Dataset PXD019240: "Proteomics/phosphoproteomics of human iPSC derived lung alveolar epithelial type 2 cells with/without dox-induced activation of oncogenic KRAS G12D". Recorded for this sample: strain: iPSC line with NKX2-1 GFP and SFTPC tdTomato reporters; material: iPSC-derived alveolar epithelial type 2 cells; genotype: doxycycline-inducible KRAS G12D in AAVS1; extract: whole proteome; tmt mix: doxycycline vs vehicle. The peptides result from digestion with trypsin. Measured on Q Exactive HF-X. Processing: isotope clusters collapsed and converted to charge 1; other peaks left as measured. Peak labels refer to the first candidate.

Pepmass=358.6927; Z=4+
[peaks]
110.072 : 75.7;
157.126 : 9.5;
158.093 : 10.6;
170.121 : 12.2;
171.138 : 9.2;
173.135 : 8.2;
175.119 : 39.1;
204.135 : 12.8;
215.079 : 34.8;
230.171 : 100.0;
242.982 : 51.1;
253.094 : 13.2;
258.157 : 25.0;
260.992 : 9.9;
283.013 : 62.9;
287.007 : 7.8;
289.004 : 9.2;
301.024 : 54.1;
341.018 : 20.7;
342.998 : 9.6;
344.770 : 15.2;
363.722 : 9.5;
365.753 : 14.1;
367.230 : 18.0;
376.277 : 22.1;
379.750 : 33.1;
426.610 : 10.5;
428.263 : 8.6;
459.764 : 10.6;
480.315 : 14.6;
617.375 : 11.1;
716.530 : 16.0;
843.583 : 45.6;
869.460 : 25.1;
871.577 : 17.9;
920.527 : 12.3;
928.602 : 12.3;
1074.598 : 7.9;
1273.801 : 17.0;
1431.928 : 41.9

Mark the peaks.
175.119 (y1); 367.230 (b1); 480.315 (b2); 617.375 (b3); 869.460 (b5); 158.093 (y1-17); 258.157 (y2-64); 428.263 (y4-64); 110.072 (imm. H); 230.171 (whole tag)

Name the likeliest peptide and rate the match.
[+229.1629]-HLHHDAGIM[+15.9949]R
Estimated probability: 0.98

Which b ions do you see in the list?
b1, b2, b3 and b5.

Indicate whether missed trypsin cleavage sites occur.
Zero.

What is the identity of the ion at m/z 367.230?
The signal at m/z 367.230 corresponds to b1, namely the first residue (H), charge 1+.